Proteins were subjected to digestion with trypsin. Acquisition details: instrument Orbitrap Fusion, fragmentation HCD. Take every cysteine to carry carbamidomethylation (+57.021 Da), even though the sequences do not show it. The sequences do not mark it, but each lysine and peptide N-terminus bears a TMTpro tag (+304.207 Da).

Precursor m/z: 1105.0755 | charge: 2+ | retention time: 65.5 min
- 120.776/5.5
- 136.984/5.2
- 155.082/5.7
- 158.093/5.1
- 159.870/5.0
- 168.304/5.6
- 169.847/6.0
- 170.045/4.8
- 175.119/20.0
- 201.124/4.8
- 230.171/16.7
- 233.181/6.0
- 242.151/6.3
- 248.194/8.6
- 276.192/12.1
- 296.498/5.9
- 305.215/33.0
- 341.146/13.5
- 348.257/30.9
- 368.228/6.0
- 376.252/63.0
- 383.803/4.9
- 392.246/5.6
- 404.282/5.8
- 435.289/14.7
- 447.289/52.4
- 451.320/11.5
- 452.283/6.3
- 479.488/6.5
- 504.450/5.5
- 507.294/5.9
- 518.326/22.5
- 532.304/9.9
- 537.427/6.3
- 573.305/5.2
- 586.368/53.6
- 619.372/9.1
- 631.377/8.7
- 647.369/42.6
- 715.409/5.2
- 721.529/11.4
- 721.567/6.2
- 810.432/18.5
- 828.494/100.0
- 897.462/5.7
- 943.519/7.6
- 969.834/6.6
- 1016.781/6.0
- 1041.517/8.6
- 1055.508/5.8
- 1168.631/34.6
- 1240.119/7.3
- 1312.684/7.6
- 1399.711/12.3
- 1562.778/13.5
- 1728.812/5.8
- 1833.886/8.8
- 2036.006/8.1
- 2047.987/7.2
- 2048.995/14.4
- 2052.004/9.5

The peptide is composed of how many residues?
It contains 19 residues.

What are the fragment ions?
175.119,y1 +R
586.368,y5
715.409,y6 +E
828.494,y7 +L
943.519,y8 +D
1168.631,y11 +PGA
1312.684,y13 +GS
1399.711,y14 +S
1562.778,y15 +Y
1833.886,y18 +AAE
376.252,b1 +A
447.289,b2 +A
518.326,b3 +A
647.369,b4 +E
810.432,b5 +Y
897.462,b6 +S
1041.517,b8 +GS
158.093,y1-NH3
348.257,a1
619.372,a4
155.082,PG internal
242.151,LQ internal
341.146,PGAD internal
305.215,intact tag

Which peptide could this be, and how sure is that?
#1 AAAEYSGSPGADLEGLLQR (99%)

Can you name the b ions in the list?
b1, b2, b3, b4, b5, b6 and b8.

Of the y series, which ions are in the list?
y1, y5, y6, y7, y8, y11, y13, y14, y15 and y18.

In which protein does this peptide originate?
2-oxoglutarate and iron-dependent oxygenase domain containing 2 (Ogfod2, A0ABK0LFE4), residues 110 to 128.

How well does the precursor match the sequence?
The calculated m/z is 1105.0746, so the error is +0.8 ppm.